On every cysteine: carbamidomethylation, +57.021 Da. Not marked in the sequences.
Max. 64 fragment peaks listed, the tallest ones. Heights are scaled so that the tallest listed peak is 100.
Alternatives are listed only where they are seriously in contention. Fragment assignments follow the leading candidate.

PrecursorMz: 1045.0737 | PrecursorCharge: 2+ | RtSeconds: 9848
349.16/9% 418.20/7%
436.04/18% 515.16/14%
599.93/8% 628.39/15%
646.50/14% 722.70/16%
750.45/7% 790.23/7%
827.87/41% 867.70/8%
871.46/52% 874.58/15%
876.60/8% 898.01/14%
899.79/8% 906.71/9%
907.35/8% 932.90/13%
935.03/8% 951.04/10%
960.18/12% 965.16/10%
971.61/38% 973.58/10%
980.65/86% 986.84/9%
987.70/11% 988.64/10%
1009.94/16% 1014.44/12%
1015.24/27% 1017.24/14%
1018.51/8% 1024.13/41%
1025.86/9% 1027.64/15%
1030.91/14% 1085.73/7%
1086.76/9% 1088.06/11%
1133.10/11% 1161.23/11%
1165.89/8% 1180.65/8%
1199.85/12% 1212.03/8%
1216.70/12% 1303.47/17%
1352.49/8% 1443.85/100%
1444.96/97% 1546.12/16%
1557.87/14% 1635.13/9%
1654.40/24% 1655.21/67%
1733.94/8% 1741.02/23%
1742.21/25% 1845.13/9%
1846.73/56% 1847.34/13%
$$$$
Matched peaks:
  874.58 y(8)
  987.70 y(9)
  1086.76 y(10)
  1199.85 y(11)
  1443.85 y(13)
  722.70 y(13)++
  827.87 y(15)++
  1741.02 y(16)
  871.46 y(16)++
  906.71 y(17)++
  349.16 b(3)
  436.04 b(4)
  646.50 b(6)
  418.20 b(4)-H2O
  515.16 b(5)-H2O
  628.39 b(6)-H2O
  1085.73 b(10)-NH3
  1444.96 y(13) isotope
  1742.21 y(16) isotope
Top hit: (carb)-SFASPLPFIVISELMGIPK (prob. 40%); alternatively another sequence or form (prob. 60%)
Observed mass: 2088.133 Da

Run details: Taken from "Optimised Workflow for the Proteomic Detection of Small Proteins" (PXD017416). The sample originates from Bacillus subtilis subsp. subtilis str. 168. Sample conditions: strain: 168 trp+; material: cells; extract: Lys-C digest; method: LTQ Orbitrap Elite, CID. Which fragmentation method? CID. Expect fragment mass errors of up to 0.5 m/z.